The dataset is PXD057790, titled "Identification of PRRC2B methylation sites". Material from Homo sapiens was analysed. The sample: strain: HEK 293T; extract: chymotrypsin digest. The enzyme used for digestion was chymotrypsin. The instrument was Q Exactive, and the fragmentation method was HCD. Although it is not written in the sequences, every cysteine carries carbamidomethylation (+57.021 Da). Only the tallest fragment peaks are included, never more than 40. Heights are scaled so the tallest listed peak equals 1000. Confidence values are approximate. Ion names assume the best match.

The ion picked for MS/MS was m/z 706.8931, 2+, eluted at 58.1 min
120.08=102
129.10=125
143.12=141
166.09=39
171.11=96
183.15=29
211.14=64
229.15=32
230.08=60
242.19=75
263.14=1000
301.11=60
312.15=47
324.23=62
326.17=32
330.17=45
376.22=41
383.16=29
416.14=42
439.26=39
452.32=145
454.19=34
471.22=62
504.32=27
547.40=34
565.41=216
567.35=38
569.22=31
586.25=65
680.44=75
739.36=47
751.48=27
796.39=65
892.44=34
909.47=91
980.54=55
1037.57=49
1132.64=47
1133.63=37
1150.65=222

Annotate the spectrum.
166.09 [y1], 263.14 [y2], 376.22 [y3], 504.32 [y4], 171.11 [b2], 471.22 [b5], 586.25 [b6], 796.39 [b8], 909.47 [b9], 1037.57 [b10], 1150.65 [b11], 383.16 [b4-NH3], 454.19 [b5-NH3], 569.22 [b6-NH3], 892.44 [b9-NH3], 1132.64 [b11-H2O], 1133.63 [b11-NH3], 143.12 [a2], 183.15 [int. PI-CO], 211.14 [int. PI], 230.08 [int. DN], 242.19 [int. LK], 301.11 [int. DNA], 324.23 [int. PIL], 326.17 [int. DPI], 416.14 [int. DNAD], 439.26 [int. DPIL], 452.32 [int. PILK], 565.41 [int. PILKI], 120.08 [imm(F)]

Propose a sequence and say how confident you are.
AVDNADPILKIPF
Estimated confidence: 0.99
Competing matches: none found